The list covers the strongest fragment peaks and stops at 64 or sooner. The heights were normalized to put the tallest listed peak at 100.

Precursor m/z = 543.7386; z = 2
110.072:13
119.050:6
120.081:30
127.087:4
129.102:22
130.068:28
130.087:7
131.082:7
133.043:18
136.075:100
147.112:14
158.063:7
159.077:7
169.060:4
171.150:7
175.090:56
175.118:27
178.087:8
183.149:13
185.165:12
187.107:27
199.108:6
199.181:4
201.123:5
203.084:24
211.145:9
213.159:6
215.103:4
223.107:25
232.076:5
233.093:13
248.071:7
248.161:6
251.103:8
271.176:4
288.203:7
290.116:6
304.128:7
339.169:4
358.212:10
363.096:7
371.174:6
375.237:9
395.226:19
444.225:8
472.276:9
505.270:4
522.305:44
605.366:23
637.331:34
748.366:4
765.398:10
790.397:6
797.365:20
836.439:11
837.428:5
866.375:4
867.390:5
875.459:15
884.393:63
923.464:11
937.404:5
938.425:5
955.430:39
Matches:
1. MASC(+57.02)DFSIR (prob. 0.99)
Calculated monoisotopic mass: 1085.4634 Da
Precursor error: -0.7 ppm
Explained intensity: 46%
Cleavages seen: 8 of 8
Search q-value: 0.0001
From protein: Lysosomal acid glucosylceramidase (GBA1, P04062)
Annotation: {"884.393": "y7", "175.090": "a2", "522.305": "y4", "955.430": "y8", "637.331": "y5", "120.081": "imm F", "175.118": "y1", "203.084": "b2", "797.365": "y6", "133.043": "imm C(cam)", "358.212": "y3-NH3", "375.237": "y3", "288.203": "y2", "363.096": "int(SC(+57.02)D)", "159.077": "int(AS)", "248.071": "int(SC(+57.02))", "131.082": "int(AS-CO)", "290.116": "b3", "937.404": "y8-H2O", "201.123": "int(SI)", "505.270": "y4-NH3", "866.375": "y7-H2O", "271.176": "y2-NH3"}

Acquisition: Sample from Homo sapiens. The enzyme used for digestion was trypsin. MS/MS fragmentation: HCD.